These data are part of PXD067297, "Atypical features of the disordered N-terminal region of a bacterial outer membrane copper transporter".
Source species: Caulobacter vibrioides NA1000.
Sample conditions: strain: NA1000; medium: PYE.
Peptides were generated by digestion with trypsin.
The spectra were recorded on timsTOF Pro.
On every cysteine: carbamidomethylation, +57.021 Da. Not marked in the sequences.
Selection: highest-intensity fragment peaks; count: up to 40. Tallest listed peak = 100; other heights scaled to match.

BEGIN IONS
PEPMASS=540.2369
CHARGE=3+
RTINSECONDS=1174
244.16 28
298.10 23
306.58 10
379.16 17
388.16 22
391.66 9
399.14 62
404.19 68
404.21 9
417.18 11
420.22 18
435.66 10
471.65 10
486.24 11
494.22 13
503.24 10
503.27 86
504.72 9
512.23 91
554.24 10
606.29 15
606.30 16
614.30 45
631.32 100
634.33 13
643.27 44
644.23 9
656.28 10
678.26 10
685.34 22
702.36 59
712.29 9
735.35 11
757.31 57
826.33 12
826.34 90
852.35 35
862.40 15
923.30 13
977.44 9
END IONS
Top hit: CHTIMNCAQVCPK (secure)
Monoisotopic mass: 1617.6884 Da; Precursor error: +0.3 ppm; Protein match: Succinate dehydrogenase iron-sulfur subunit (CCNA_03641, A0A0H3CC40); Protein positions: 228-240; Organism: Caulobacter vibrioides; Observed mass: 1617.689 Da; Order not shown by the fragments: C1-H2, P12-K13
Fragment assignments: 244.16 (y2) | 298.10 (b2) | 379.16 (b6²⁺) | 388.16 (int QVC) | 399.14 (b3) | 404.19 (y3) | 486.24 (y4-NH3) | 494.22 (b4-H2O) | 503.27 (y4) | 512.23 (b4) | 554.24 (y9²⁺) | 614.30 (y5-NH3) | 631.32 (y5) | 643.27 (b5) | 685.34 (y6-NH3) | 702.36 (y6) | 757.31 (b6) | 862.40 (y7)